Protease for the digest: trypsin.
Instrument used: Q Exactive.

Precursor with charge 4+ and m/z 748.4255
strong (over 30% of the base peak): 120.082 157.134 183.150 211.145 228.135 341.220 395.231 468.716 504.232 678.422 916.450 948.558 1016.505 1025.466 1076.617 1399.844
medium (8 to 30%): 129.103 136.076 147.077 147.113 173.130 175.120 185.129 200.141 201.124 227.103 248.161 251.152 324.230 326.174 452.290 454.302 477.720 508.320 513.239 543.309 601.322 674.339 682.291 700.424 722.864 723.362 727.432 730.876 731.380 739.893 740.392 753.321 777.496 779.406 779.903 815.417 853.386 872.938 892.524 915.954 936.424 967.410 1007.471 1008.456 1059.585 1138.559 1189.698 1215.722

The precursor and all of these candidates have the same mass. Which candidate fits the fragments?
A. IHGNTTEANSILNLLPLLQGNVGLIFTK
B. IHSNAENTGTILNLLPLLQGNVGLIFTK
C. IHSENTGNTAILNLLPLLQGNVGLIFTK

Final answer: C, IHSENTGNTAILNLLPLLQGNVGLIFTK.

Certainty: secure, 99%
Peak annotations: F immonium at 120.08, y9 at 948.56, y6 at 678.42, b10 at 1025.47, int ILN at 341.22, y13 at 1399.84, int LN at 228.14, int LP at 211.15, b9-H2O 2+ at 468.72, int LP-CO at 183.15, b10-H2O 2+ at 504.23, y3 at 395.23, int AI-CO at 157.13, y10 at 1076.62, y13 2+ at 700.42, b11 at 1138.56, y1 at 147.11, b2 at 251.15, b9 2+ at 477.72, b14 2+ isotope at 740.39, b14-NH3 2+ at 731.38, y1-H2O at 129.10, b14 2+ at 739.89, y2 at 248.16, y4 at 508.32, int ILNL at 454.30, int AI at 185.13, int PLLQ at 452.29, y11 at 1189.70, y10-NH3 at 1059.59, b10-H2O at 1007.47, b13-H2O 2+ at 674.34, y7 at 777.50, int LLP at 324.23, int LN-CO at 200.14, b8 at 853.39, b9-H2O at 936.42, b10-NH3 at 1008.46, b14-H2O 2+ at 730.88, b10 2+ at 513.24